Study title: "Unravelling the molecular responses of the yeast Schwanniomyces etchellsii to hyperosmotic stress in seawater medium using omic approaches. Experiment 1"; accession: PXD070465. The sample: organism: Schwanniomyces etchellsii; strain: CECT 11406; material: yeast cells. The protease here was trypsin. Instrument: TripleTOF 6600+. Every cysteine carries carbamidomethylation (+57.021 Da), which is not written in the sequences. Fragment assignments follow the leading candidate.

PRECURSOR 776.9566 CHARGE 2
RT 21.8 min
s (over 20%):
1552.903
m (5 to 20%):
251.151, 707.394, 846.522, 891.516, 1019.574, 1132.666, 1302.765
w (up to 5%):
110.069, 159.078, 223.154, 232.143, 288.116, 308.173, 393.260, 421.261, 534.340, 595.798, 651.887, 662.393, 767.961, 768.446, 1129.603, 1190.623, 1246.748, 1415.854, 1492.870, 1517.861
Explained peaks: 232.14 -> y2; 707.39 -> y7; 891.52 -> y9; 1019.57 -> y10; 1132.67 -> y11; 1302.77 -> y13; 651.89 -> y13++; 1415.85 -> y14; 251.15 -> b2; 308.17 -> b3; 421.26 -> b4; 534.34 -> b5; 662.39 -> b6; 846.52 -> b8; 223.15 -> a2; 393.26 -> a4; 767.96 -> precursor-H2O++; 768.45 -> precursor-NH3++; 1552.90 -> precursor; 110.07 -> imm H
Proposed sequence: HLGLLQLAPGAHLGR - 0.99
PTMs: none
Chemical formula: C70H117N23O17
Precursor mass error: -0.7 ppm
Backbone bonds with an ion: 8 of 14
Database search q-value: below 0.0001
Neutral mass: 1551.899 Da
Residues the ladder does not order: L7-A8, P9-L13, G14-R15